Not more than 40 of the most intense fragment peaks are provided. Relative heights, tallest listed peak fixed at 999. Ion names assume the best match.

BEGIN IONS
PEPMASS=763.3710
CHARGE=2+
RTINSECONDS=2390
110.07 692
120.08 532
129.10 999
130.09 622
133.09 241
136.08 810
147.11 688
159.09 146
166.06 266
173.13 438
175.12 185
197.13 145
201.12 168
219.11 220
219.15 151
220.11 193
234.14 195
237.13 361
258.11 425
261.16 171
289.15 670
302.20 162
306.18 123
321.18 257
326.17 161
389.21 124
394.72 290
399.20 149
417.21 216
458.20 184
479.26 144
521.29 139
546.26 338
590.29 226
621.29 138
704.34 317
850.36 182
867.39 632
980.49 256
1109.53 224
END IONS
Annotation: 147.11 -> y1 +K, 389.21 -> y3 +NQ, 590.29 -> y5 +SN, 704.34 -> y6 +N, 867.39 -> y7 +Y, 980.49 -> y8 +I, 1109.53 -> y9 +E, 289.15 -> b2 +(fo)-FL, 417.21 -> b3 +Q, 546.26 -> b4 +E, 129.10 -> y1-H2O, 130.09 -> y1-NH3, 850.36 -> y7-NH3, 399.20 -> b3-H2O, 261.16 -> a2, 258.11 -> QE internal, 120.08 -> imm F, 136.08 -> imm Y
Candidate sequences:
- (fo)-FLQEIYNSNNQK 80%
Observed mass: 1524.727 Da

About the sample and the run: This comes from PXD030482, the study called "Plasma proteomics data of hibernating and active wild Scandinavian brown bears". Sample origin: Ursus arctos arctos. Plasma proteomics of wild subadult Scandinavian brown bears sampled during hibernation (winter) and in the active state (summer). Paired winter and summer samples from the same bears allow identification of proteins linked to hibernation physiology. Sample conditions: material: blood plasma (EDTA); extract: 50K MWCO filter permeate. Proteins were subjected to digestion with trypsin. Acquisition: HCD on Q Exactive HF.